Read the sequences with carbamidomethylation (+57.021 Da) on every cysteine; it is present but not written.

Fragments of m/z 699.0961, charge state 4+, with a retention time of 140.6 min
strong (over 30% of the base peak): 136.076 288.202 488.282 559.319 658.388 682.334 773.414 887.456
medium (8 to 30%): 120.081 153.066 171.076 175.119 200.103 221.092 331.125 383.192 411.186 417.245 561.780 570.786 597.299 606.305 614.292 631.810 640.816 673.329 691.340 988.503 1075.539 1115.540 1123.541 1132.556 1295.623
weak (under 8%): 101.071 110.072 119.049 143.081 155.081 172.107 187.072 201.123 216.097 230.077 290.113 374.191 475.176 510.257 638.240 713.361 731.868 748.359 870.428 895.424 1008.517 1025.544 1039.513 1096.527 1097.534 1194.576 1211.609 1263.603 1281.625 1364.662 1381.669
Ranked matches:
1. QADLVTHFLDASTVYGSTNDVAAELR (0.99)
Error: -2.3 ppm | Backbone bonds with an ion: 16 of 25 | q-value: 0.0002 | Observed mass: 2792.355 Da | Order not fixed by the main ion series: Q1-A2, D3-L9, S12-V14
Peak annotations: 559.319 is y5, 136.076 is immonium Y, 658.388 is y6, 887.456 is y8, 773.414 is y7, 288.202 is y2, 488.282 is y4, 1132.556 is y11, 597.299 is b11-H2O 2+, 561.780 is b10-H2O 2+, 175.119 is y1, 988.503 is y9, 640.816 is b12-H2O 2+, 691.340 is b13-H2O 2+, 606.305 is b11 2+, 570.786 is b10 2+, 1123.541 is b10-NH3, 120.081 is immonium F, 200.103 is b2, 1075.539 is y10, 417.245 is y3, 1295.623 is y12, 411.186 is b4-NH3, 221.092 is int(YG), 1115.540 is y11-NH3, 331.125 is int(TND), 895.424 is b8-NH3, 172.107 is a2, 1194.576 is b11-NH3, 230.077 is int(ND), 1008.517 is b9-NH3, 101.071 is a1, 1025.544 is b9, 1211.609 is b11, 510.257 is b5-NH3, 201.123 is int(VT), 374.191 is b7-H2O 2+, 870.428 is y8-NH3, 187.072 is int(AD), 110.072 is immonium H, 216.097 is int(TN), 1381.669 is b13-H2O, 143.081 is int(AA)

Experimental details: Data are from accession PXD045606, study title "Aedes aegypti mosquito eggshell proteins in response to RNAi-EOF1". Sample source (organism): Aedes aegypti aegypti. Aedes aegypti females were injected with dsRNA against eggshell organizing factor 1 (EOF1) or a firefly luciferase control, then blood fed. Eggshells from mature follicles were isolated and their proteins compared by proteomics to find proteins changed by EOF1 knockdown. Sample conditions: material: eggshell from mature ovarian follicles; extract: 6 M guanidine hydrochloride extraction, gel band; time: 4 days after blood meal. Digested with trypsin. MS/MS acquired on Q Exactive Plus.